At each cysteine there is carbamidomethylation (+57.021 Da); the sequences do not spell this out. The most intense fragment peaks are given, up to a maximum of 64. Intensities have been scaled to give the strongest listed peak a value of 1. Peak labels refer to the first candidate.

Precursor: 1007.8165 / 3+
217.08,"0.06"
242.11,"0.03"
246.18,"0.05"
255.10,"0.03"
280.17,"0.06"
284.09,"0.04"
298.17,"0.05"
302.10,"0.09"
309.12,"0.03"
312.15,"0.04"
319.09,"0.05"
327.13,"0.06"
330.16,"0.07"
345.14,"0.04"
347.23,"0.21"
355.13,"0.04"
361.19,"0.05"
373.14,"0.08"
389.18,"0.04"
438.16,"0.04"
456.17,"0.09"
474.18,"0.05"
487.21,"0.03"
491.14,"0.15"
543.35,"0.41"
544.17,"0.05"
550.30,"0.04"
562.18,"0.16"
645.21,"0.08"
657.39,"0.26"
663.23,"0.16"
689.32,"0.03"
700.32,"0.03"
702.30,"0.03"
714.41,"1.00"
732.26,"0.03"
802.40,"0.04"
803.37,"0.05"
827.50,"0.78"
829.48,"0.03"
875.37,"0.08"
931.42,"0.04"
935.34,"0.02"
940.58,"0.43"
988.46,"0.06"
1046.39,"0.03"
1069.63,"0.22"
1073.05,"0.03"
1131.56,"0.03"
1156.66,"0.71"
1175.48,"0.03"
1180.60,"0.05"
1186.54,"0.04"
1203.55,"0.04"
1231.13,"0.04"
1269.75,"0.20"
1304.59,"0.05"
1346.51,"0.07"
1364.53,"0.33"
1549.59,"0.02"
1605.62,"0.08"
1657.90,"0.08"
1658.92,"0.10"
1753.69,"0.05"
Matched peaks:
y2 +VK 246.18
y3 +T 347.23
y5 +PV 543.35
y6 +N 657.39
y7 +G 714.41
y8 +I 827.50
y9 +I 940.58
y10 +E 1069.63
y11 +S 1156.66
y12 +L 1269.75
y16 1657.90
b5 562.18
b6 +T 663.23
b9 +SQG 935.34
b13 1364.53
b16 +PSG 1605.62
b7-H2O 732.26
b10-H2O 1046.39
b13-H2O 1346.51
internal-SE 217.08
internal-PSG 242.11
internal-PVT-H2O 280.17
internal-PVT 298.17
internal-LSE-H2O 312.15
internal-LSE 330.16
internal-PSGF 389.18
Call: (carb)-M(ox)ENGATSQGEGKDPSGFLSEIIGNPVTVK, probability 55%

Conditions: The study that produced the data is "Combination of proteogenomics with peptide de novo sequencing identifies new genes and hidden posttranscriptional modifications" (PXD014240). Sample source (organism): Sordaria macrospora. Conditions of this sample: strain: R19027 (wild type); genotype: wild type; genome: PRJNA391581; material: mycelium; time: 7 days; medium: BMM liquid medium; method: trypsin digestion, pH 8. For digestion, trypsin was used.